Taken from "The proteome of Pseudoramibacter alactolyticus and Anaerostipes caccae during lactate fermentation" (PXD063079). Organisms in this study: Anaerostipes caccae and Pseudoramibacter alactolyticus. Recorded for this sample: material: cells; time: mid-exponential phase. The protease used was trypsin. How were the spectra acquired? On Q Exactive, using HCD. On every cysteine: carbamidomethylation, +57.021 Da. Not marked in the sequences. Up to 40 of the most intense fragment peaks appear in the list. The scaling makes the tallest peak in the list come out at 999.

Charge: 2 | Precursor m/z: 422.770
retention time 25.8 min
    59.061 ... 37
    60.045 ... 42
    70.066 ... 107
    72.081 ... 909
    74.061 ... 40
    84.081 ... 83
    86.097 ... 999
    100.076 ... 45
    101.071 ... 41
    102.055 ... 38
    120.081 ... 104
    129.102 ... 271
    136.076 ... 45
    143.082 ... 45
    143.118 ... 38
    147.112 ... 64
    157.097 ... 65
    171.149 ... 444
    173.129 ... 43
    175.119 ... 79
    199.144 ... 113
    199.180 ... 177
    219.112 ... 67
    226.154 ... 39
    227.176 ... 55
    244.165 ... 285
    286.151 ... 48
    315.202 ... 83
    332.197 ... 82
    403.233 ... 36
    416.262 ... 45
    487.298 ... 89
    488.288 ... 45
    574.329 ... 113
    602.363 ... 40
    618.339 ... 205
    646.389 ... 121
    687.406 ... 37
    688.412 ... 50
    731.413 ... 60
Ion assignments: 147.112 = y1, 244.165 = y2, 315.202 = y3, 646.389 = y6, 199.144 = b2, 129.102 = y1-H2O, 226.154 = y2-H2O, 171.149 = a2, 219.112 = internal AF, 332.197 = internal AFI, 403.233 = internal AFIA, 70.066 = immonium P, 72.081 = immonium V, 84.081 = immonium K-NH3, 86.097 = immonium L/I, 120.081 = immonium F
Proposed peptide: VVAFIAPK (prob. 95%)
Molecular formula: C42H69N9O9; Intensity explained: 71%; Bond coverage: 4 of 7; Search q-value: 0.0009; Protein match: Riboflavin biosynthesis protein RibD (ribD, E6MEE2)